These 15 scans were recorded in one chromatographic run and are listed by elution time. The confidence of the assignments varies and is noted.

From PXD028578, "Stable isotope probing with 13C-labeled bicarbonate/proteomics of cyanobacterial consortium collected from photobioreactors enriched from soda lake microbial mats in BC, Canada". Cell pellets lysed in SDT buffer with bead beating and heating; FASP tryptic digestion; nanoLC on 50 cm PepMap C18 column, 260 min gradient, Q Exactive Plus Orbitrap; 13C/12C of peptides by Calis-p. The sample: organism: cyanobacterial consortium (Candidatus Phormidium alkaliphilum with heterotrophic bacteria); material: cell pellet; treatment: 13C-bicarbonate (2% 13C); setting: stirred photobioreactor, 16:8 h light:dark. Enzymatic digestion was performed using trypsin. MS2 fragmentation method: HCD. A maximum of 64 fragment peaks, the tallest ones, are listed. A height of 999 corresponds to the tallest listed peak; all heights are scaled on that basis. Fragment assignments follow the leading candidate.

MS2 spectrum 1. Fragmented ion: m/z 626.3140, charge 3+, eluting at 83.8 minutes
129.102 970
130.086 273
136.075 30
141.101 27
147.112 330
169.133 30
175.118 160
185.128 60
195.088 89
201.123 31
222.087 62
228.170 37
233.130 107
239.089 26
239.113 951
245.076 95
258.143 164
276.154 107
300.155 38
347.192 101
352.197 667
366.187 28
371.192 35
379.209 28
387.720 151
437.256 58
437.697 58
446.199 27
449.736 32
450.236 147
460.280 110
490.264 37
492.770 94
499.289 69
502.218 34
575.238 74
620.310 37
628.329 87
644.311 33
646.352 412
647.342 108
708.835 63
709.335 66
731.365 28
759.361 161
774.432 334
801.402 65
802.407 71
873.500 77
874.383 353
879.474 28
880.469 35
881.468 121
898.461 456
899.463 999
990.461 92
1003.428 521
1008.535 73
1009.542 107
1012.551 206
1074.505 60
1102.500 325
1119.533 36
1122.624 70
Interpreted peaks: y1-H2O at 129.10, b9 at 1003.43, b8 at 874.38, y7 at 774.43, y1 at 147.11, b10 at 1102.50, y1-NH3 at 130.09, y2-H2O at 258.14, b7 at 759.36, y7(2+) at 387.72, y4 at 460.28, y2 at 276.15, y3 at 347.19, y9-H2O(2+) at 492.77, y6-H2O at 628.33, y8 at 873.50, b5 at 575.24, b13(2+) isotope at 709.34, b13(2+) at 708.84, a10 at 1074.51, b8(2+) at 437.70, y8(2+) at 437.26, ALD internal at 300.16, p-NH3(3+) at 620.31, GEIA internal at 371.19, b9(2+) at 502.22, b12(2+) at 644.31, a7 at 731.37, y7-NH3(2+) at 379.21, b4 at 446.20
Proposed peptide: SSRDEALDEVKGEIAEK selected as M+1
Assignment confidence: 99%

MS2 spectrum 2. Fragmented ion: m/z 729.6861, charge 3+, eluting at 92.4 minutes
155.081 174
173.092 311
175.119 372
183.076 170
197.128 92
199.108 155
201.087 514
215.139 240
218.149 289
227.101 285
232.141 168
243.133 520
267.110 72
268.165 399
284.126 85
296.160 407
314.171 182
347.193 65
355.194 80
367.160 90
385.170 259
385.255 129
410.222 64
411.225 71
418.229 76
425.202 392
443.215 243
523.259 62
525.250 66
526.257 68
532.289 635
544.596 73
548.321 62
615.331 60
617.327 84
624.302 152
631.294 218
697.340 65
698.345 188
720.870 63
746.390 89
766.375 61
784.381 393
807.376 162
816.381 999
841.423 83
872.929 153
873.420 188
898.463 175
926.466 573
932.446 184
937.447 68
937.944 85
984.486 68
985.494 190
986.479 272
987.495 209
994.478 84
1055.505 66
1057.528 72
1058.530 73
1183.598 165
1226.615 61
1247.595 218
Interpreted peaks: y15(2+) at 816.38, b2 at 201.09, b3-H2O at 296.16, y15-CH4SO(2+) at 784.38, b4-H2O at 425.20, a2 at 173.09, y2 at 218.15, PEGT internal at 385.17, b4 at 443.22, y11 at 1247.60, b3 at 314.17, b2-H2O at 183.08, y11-CH4SO at 1183.60, y15-H2O(2+) at 807.38, y16(2+) at 872.93, y11(2+) at 624.30, y17(2+) isotope at 937.94, PEG internal at 284.13, y6 at 617.33, y4 at 418.23, y17(2+) at 937.45, y3 at 347.19
Proposed peptide: EAIELPEGTPEKM[Oxidation]D[Methyl]AQAEAK
Assignment confidence: 25%
Other possibilities: EAIELPEGTPE[Methyl]KM[Oxidation]DAQAEAK (10%); something else (65%)
Localization is not certain.

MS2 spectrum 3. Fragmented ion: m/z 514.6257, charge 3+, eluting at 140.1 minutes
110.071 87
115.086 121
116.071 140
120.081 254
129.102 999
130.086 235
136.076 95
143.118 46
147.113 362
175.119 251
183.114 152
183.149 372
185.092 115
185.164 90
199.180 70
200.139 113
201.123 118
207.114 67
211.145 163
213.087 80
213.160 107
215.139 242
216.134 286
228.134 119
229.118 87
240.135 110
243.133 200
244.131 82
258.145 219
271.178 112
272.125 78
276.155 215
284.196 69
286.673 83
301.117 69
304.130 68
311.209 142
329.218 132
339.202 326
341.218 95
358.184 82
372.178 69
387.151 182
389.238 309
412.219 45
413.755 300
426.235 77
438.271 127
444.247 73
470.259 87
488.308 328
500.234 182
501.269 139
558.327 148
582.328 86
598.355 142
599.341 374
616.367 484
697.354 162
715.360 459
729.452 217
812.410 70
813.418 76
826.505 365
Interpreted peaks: y1-H2O at 129.10, y5 at 616.37, b7 at 715.36, y5-NH3 at 599.34, PL-CO internal at 183.15, y7 at 826.51, y1 at 147.11, y4 at 488.31, PLQ internal at 339.20, y3 at 389.24, y7(2+) at 413.76, b2 at 216.13, LE-CO internal at 215.14, y1-NH3 at 130.09, y2-H2O at 258.15, y6 at 729.45, y2 at 276.16, LE internal at 243.13, N[Deamidated]GVD internal at 387.15, PL internal at 211.15, b7-H2O at 697.35, y5-H2O at 598.36, b3-H2O at 311.21, b5 at 501.27, b3 at 329.22, PLQV internal at 438.27, QV internal at 228.13, LN[Deamidated]-CO internal at 201.12, DP-CO internal at 185.09, QV-CO internal at 200.14, VL internal at 213.16, LQV internal at 341.22, VL-CO internal at 185.16, QVLE internal at 470.26, LN[Deamidated] internal at 229.12, b6-H2O at 582.33, b7(2+) at 358.18, DP internal at 213.09, N[Deamidated]GV internal at 272.13, b4-H2O at 426.24, b8 isotope at 813.42, b4 at 444.25, b8 at 812.41
Proposed peptide: SKLN[Deamidated]GVDPLQVLEK selected as M+1
Assignment confidence: 90%

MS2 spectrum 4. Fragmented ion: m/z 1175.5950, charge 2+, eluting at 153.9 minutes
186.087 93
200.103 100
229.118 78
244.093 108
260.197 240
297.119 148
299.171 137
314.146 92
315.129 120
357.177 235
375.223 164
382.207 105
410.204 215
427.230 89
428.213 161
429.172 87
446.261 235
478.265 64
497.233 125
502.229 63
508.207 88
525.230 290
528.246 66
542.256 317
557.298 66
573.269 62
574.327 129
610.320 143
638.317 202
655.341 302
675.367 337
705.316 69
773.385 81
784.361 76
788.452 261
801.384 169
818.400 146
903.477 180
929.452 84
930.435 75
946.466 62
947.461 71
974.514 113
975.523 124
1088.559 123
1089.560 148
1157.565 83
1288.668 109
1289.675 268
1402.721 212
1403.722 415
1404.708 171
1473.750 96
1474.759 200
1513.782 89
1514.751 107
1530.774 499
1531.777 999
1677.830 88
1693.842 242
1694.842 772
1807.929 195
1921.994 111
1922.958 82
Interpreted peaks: y15 isotope at 1531.78, y16 isotope at 1694.84, y15 at 1530.77, y13 isotope at 1403.72, y6 at 675.37, b5 at 542.26, b6 at 655.34, b5-NH3 at 525.23, y12 isotope at 1289.68, y7 at 788.45, y16 at 1693.84, y2 at 260.20, b3 at 357.18, y4 at 446.26, b4-H2O at 410.20, y13 at 1402.72, b6-NH3 at 638.32, y14 isotope at 1474.76, y8 at 903.48, b7-NH3 at 801.38, y3 at 375.22, b4 at 428.21, y10 isotope at 1089.56, b7 at 818.40, ANL internal at 299.17, y9 isotope at 975.52, y10 at 1088.56, DQA internal at 315.13, y9 at 974.51, y12 at 1288.67, DQ internal at 244.09, QA internal at 200.10, y14 at 1473.75, AN internal at 186.09, QAN internal at 314.15, QANL internal at 427.23, DQAN internal at 429.17, b2 at 229.12, y5-NH3 at 557.30, b9 at 946.47
Proposed peptide: LDQANLYGANLSNADLTQADLK selected as M+2
Assignment confidence: 99%

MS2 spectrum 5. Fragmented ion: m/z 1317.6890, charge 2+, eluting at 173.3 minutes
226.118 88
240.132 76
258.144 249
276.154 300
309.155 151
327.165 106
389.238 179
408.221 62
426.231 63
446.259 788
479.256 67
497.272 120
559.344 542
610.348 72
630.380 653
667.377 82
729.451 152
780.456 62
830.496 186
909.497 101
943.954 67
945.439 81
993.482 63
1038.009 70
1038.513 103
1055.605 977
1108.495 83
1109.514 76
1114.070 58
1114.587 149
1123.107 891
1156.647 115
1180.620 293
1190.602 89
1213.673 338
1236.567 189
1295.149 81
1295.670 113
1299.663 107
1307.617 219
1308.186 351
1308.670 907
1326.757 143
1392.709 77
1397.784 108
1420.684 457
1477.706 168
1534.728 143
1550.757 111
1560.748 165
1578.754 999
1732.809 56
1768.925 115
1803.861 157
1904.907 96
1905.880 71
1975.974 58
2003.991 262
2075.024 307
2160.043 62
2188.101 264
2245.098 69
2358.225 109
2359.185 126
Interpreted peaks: none
Proposed peptide: not identified

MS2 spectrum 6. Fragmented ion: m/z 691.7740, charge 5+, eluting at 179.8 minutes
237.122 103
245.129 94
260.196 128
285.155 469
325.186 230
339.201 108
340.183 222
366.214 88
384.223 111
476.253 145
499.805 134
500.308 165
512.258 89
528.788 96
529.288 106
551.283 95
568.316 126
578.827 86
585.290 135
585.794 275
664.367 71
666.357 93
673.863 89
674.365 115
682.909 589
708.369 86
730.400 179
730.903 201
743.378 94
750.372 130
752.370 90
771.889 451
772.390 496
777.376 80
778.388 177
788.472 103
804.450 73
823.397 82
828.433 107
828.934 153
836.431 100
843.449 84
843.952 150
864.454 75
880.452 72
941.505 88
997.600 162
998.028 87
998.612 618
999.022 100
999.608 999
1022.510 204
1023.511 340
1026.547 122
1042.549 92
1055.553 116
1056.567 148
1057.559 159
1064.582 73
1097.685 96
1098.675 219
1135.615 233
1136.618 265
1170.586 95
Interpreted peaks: none
Proposed peptide: unassigned

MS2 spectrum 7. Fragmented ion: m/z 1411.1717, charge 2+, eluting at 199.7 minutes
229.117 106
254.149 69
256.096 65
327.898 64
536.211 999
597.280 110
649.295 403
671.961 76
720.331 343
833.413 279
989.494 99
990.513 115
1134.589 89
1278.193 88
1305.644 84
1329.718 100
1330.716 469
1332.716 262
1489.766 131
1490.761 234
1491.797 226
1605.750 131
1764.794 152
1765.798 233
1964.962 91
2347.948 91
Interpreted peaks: y5 at 536.21, y6 at 649.30, y7 at 720.33, y8 at 833.41, y17 isotope at 1765.80, y17 at 1764.79, b6-H2O at 597.28, b2 at 229.12
Proposed peptide: EVIADSIETVC[Carbamidomethyl]N[Deamidated]GQSLDGVLAIGGC[Carbamidomethyl]DK
Assignment confidence: 75%
Other possibilities: EVIADSIETVC[Carbamidomethyl]NGQSLDGVLAIGGC[Carbamidomethyl]DK selected as M+1 (5%); something else (20%)
Deamidation and a 13C precursor both add about 1 Da.

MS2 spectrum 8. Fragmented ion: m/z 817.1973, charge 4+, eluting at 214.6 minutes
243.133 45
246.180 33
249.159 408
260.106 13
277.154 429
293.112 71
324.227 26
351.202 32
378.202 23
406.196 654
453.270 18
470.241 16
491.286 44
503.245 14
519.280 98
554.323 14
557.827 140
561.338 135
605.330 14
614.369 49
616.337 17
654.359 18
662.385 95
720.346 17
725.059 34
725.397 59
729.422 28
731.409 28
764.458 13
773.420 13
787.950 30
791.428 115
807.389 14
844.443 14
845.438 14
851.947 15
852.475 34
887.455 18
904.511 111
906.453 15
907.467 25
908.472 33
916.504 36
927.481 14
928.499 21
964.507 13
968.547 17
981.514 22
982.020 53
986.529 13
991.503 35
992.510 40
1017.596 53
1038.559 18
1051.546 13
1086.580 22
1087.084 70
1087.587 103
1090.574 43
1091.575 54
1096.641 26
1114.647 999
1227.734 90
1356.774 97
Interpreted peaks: none
Proposed peptide: no confident match

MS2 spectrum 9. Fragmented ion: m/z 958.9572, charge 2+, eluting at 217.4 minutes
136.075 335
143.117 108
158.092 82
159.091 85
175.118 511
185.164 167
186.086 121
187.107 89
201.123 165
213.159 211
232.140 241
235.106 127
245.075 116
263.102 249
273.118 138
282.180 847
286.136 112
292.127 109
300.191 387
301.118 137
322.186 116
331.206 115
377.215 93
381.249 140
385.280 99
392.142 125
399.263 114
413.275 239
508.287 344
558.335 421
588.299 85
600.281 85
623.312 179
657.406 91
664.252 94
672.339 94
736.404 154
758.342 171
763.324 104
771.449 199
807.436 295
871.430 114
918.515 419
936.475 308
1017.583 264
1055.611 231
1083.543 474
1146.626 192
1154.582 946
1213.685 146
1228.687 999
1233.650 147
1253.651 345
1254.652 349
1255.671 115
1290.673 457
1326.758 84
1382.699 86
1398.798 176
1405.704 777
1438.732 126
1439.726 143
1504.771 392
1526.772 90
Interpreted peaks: y10 at 1154.58, y1 at 175.12, y9 at 1083.54, y11 isotope at 1254.65, y11 at 1253.65, y4 at 508.29, y8 at 936.48, y7 at 807.44, b2 at 263.10, y5 at 623.31, y6 at 736.40, y13 isotope at 1439.73, SGQ internal at 273.12, a2 at 235.11, y13 at 1438.73, b3 at 392.14, y2 at 322.19, b7 at 763.32, b6 at 664.25, y1-NH3 at 158.09
Proposed peptide: FN[Deamidated]ESGQVAFEALDSVFR
Assignment confidence: 98%

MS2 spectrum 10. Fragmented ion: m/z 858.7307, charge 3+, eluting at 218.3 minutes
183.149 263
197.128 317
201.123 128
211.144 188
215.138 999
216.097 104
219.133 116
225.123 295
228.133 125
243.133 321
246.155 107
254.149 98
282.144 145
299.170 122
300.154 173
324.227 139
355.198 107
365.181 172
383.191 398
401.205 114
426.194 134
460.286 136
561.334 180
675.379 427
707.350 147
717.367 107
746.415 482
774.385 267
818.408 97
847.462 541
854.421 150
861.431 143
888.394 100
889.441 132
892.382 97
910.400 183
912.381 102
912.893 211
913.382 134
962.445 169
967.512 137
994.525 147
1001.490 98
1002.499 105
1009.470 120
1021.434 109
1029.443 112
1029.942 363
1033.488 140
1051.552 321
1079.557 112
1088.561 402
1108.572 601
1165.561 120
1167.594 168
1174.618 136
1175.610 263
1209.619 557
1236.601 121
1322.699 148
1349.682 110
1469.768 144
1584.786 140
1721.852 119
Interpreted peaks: b10 at 910.40, y2-H2O at 201.12, b11 at 1009.47, y2 at 219.13, b20(2+) at 1029.44, y9 isotope at 1002.50, y9 at 1001.49, b10-H2O at 892.38
Proposed peptide: ANHGLSGDSAVEANSYLDYAINALS + a sodium ion in place of a proton (+21.982 Da) (site open)
Assignment confidence: 40%
Other possibilities: something else (60%)

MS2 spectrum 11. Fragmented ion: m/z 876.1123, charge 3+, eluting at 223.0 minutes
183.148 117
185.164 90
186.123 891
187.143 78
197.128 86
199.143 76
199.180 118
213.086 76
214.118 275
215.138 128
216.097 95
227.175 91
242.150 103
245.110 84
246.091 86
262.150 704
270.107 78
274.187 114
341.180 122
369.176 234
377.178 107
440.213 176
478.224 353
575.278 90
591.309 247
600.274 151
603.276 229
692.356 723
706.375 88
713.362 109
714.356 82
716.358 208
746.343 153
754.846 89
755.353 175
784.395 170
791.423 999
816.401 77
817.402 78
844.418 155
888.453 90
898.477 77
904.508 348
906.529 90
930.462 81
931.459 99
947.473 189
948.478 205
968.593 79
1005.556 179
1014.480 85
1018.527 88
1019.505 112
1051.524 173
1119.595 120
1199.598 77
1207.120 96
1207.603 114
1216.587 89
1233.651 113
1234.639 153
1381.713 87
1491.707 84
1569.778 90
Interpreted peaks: y7 at 791.42, a2 at 186.12, y6 at 692.36, y2 at 262.15, y4 at 478.22, y8 at 904.51, b2 at 214.12, y5 at 591.31, VPN[Deamidated]G internal at 369.18, PN[Deamidated]GVAY internal at 603.28, y9 at 1005.56, PN[Deamidated]GVA internal at 440.21, TI internal at 215.14, y10 at 1119.60, y11 at 1233.65, y3 at 377.18, IQ internal at 242.15, QS internal at 216.10, VP internal at 197.13, PN[Deamidated]G internal at 270.11, TI-CO internal at 187.14, PN[Deamidated] internal at 213.09
Proposed peptide: NVPN[Deamidated]GVAYIQSTFNNTIVTITDSR selected as M+1
Assignment confidence: 50%
Other possibilities: NVPNGVAYIQSTFN[Deamidated]NTIVTITDSR selected as M+1 (35%); something else (15%)

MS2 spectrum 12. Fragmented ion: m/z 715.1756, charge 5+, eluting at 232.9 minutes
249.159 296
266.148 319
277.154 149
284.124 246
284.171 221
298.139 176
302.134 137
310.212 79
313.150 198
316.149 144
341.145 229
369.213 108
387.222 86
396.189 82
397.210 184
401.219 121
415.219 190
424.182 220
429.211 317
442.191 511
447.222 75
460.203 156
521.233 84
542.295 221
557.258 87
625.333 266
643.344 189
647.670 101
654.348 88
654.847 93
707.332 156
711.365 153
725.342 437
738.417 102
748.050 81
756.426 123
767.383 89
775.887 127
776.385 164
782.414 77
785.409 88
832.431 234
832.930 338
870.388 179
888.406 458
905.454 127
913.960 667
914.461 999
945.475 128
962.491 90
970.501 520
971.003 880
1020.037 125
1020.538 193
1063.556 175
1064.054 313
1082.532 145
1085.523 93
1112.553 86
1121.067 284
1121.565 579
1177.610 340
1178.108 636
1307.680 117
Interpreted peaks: y14(2+) at 914.46, y15(2+) at 971.00, y19(2+) at 1178.11, y18(2+) at 1121.57, b5-H2O at 442.19, b9 at 888.41, b8 at 725.34, y13(2+) at 832.93, PPA internal at 266.15, PPAY internal at 429.21, y17(2+) at 1064.05, YI-CO internal at 249.16, DSV-H2O internal at 284.12, b4-H2O at 341.15, y2 at 284.17, PPAYI internal at 542.30, y16(2+) at 1020.54, b9-H2O at 870.39, LDS-H2O internal at 298.14, y12(2+) at 776.39, b5 at 460.20, b8-H2O at 707.33, p-NH3(5+) at 711.37, YI internal at 277.15, LDS internal at 316.15, DSV internal at 302.13, y14-H2O(2+) at 905.45, y15(3+) at 647.67, y10(2+) isotope at 654.85, y15-NH3(2+) at 962.49, y12-H2O(2+) at 767.38, y10(2+) at 654.35, b6 at 557.26, y18-H2O(2+) at 1112.55, y18(3+) at 748.05
Proposed peptide: ETGATPPAYITILDSVIYLEN[Deamidated]PKHYEKQLHK selected as M+2
Assignment confidence: 45%
Other possibilities: ETGATPPAYITILDSVIYLENPKHYEKQ[Deamidated]LHK selected as M+2 (45%)

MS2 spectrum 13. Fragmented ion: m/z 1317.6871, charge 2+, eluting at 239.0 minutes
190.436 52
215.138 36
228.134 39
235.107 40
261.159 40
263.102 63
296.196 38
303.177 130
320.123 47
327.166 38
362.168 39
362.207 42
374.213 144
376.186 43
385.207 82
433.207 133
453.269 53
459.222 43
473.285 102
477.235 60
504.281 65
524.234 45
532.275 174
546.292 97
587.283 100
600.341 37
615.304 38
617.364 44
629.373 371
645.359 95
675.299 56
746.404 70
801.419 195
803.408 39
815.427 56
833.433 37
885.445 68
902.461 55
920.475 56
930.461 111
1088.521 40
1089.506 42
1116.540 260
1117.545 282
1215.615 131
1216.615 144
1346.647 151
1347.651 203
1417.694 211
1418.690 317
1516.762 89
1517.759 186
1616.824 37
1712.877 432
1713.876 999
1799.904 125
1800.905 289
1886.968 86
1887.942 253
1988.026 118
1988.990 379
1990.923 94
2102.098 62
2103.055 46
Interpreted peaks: y17 isotope at 1713.88, y17 at 1712.88, y7 at 629.37, y14 isotope at 1418.69, y18 isotope at 1800.91, y11 isotope at 1117.55, y11 at 1116.54, y14 at 1417.69, y13 isotope at 1347.65, y9 at 801.42, y15 isotope at 1517.76, b5 at 532.28, y13 at 1346.65, y12 isotope at 1216.62, y4 at 374.21, y12 at 1215.62, y3 at 303.18, y18 at 1799.90, y10 at 930.46, y5 at 473.29, b6 at 645.36, y15 at 1516.76, b4 at 385.21, b7 at 746.40, a5 at 504.28, DF internal at 263.10, DFIT internal at 477.24, b9 at 920.48, b8-H2O at 815.43, b9-H2O at 902.46, a6 at 617.36, DFI internal at 376.19, FIT internal at 362.21, FI internal at 261.16, DF-CO internal at 235.11, VDF internal at 362.17, VAG internal at 228.13, PVV internal at 296.20, b8 at 833.43, IT internal at 215.14
Proposed peptide: GLVDFITSSPVVAMVWEGDGVVAGAR selected as M+2
Assignment confidence: 99%

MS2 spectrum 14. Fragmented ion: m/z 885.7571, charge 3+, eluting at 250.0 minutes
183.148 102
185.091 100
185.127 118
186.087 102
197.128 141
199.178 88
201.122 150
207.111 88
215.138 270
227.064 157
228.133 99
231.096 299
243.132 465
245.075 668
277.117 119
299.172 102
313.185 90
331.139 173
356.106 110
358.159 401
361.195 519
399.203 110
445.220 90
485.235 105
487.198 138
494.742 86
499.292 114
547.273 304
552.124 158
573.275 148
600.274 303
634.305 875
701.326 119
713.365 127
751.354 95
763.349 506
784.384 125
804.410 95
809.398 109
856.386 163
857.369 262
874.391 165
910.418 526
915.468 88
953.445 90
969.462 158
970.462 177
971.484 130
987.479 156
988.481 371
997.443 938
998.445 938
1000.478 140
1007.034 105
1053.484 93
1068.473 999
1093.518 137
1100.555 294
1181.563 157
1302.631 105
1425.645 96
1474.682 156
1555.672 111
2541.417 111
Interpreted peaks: y8 at 1068.47, y7 at 997.44, y7 isotope at 998.45, y4 at 634.31, y6 at 910.42, y2 at 361.20, y5 at 763.35, y3 at 547.27, b3 at 331.14, y9 at 1181.56, b5 at 573.28
Proposed peptide: QMALEAESLLEEELASFESWWR selected as M+1
Assignment confidence: 90%

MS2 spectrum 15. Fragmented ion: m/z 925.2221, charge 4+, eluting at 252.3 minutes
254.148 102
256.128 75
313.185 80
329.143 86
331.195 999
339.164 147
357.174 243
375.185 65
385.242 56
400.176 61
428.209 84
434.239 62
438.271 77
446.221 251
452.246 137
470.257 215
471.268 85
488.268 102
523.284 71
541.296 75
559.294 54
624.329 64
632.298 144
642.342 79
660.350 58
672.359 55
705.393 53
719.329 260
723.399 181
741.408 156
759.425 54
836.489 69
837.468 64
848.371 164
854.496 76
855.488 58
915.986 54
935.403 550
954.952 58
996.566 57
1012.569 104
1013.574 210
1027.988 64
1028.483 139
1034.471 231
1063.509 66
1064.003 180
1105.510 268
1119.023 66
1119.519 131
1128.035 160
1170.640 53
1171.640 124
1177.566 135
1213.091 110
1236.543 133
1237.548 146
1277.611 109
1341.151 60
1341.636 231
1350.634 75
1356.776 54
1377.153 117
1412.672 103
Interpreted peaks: y3 at 331.20, y8 at 935.40, y10 at 1105.51, y6 at 719.33, y4 at 446.22, b4-H2O at 357.17, y9 at 1034.47, y25(2+) at 1341.64, b5-H2O at 470.26, y19(2+) isotope at 1064.00, y7 at 848.37, y20(2+) at 1128.04, b8-H2O at 741.41, y11 isotope at 1237.55, y5 at 632.30, y18(2+) isotope at 1028.48, y21(2+) at 1177.57, y11 at 1236.54, y20-NH3(2+) at 1119.52, y26(2+) at 1377.15, y22(2+) at 1213.09, y23(2+) at 1277.61, y27(2+) at 1412.67, b5 at 488.27, AGAE internal at 329.14, y4-H2O at 428.21, y3-H2O at 313.19, b7-H2O at 642.34, b9-H2O at 854.50, b6-H2O at 541.30, b3-H2O at 256.13, y20-H2O(2+) at 1119.02, y19(2+) at 1063.51, b4 at 375.19, y18(2+) at 1027.99, b7 at 660.35, b11-H2O at 996.57, IATV internal at 385.24, b6 at 559.29, b8 at 759.43
Proposed peptide: ATTTIATVLAAGAEAVQ[Deamidated]AFSDIDKLMAVSESWDPSK selected as M+2
Assignment confidence: 60%
Other possibilities: ATTTIATVLAAGAEAVQAFSDIDKLMAVSESWDPSK selected as M+3 (25%)
Deamidation and a 13C precursor both add about 1 Da.